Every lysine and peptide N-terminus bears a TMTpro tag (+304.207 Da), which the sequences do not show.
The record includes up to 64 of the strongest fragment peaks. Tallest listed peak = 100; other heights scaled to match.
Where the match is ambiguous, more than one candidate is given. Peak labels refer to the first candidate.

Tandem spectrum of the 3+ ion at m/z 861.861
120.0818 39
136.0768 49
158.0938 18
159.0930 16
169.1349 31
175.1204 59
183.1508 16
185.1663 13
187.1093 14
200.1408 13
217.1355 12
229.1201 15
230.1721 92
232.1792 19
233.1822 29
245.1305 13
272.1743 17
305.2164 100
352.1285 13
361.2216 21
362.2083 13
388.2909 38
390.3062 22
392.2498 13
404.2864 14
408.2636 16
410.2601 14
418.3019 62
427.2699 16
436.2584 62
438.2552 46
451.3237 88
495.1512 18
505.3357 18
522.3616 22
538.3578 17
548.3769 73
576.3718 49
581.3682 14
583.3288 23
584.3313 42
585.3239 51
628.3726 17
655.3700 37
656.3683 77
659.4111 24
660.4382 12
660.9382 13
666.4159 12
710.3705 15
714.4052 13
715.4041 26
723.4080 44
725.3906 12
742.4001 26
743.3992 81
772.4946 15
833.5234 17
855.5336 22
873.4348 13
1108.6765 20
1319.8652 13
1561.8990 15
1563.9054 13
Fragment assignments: 451.3237 -> y1 +K | 548.3769 -> y2 +P | 1319.8652 -> y6 | 660.4382 -> y6^2 | 418.3019 -> b1 +L | 505.3357 -> b2 +S | 576.3718 -> b3 +A | 723.4080 -> b4 +M[Oxidation] | 659.4111 -> b4-CH4SO | 855.5336 -> b6-CH4SO | 390.3062 -> a1 | 772.4946 -> int(PELK) | 120.0818 -> imm. F | 305.2164 -> whole tag | 660.9382 -> y6^2+i
ID: LSAM[Oxidation]PVPFTPELKPK (99%)
Modifications: oxidation on M4; Calculated mass: 2582.5328 Da; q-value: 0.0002; From protein: High mobility group nucleosome-binding domain-containing protein 5 (Hmgn5, Q9JL35); Order not shown by the fragments: P5-T9, P10-K13

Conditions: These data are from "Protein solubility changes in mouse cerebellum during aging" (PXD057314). Taxonomy: Mus musculus. Experimental condition: run type: fraction series; material: cerebellum; fraction: 42. Proteins were digested with trypsin. The peptide ions were fragmented by HCD; the mass spectrometer was Orbitrap Exploris 480.